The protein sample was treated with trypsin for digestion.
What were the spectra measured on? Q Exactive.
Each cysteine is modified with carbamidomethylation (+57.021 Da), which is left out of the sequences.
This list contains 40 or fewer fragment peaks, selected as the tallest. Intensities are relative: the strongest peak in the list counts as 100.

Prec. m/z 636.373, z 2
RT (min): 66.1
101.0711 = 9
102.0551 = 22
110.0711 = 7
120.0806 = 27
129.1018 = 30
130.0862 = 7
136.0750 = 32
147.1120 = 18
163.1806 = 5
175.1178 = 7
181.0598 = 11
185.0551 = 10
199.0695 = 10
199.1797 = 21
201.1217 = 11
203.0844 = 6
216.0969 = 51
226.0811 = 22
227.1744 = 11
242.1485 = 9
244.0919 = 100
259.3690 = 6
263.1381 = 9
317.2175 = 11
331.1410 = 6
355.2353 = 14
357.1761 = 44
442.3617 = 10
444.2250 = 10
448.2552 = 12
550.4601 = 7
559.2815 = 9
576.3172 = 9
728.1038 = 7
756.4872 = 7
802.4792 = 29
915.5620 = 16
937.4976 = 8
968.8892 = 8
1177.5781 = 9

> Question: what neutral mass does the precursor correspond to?
With 1.00728 as the proton mass, (m/z − 1.00728) × 2 = 1270.731 Da.

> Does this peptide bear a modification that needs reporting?
Modifications to report: none.

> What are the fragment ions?
m/z 147.1120: y1 +K
m/z 317.2175: y3 +AV
m/z 448.2552: y4 +M
m/z 576.3172: y5 +Q
m/z 802.4792: y7 +LL
m/z 915.5620: y8 +I
m/z 244.0919: b2 +NE
m/z 357.1761: b3 +I
m/z 129.1018: y1-H2O
m/z 130.0862: y1-NH3
m/z 559.2815: y5-NH3
m/z 226.0811: b2-H2O
m/z 216.0969: a2
m/z 199.1797: int(II-CO)
m/z 203.0844: int(MA)
m/z 227.1744: int(II)
m/z 242.1485: int(LQ)
m/z 331.1410: int(QMA)
m/z 355.2353: int(LLQ)
m/z 444.2250: int(LQMA)
m/z 101.0711: imm Q
m/z 102.0551: imm E

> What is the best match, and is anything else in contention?
NEIILLQMAVK - secure, 99%

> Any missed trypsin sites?
Zero.

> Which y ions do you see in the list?
y1, y3, y4, y5, y7 and y8.

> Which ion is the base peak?
m/z 244.0919, ion b2, the first 2 residues (NE), charge 1+.

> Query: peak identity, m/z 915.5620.
m/z 915.5620 is labelled y8, which refers to the last 8 residues (ILLQMAVK), charge 1+.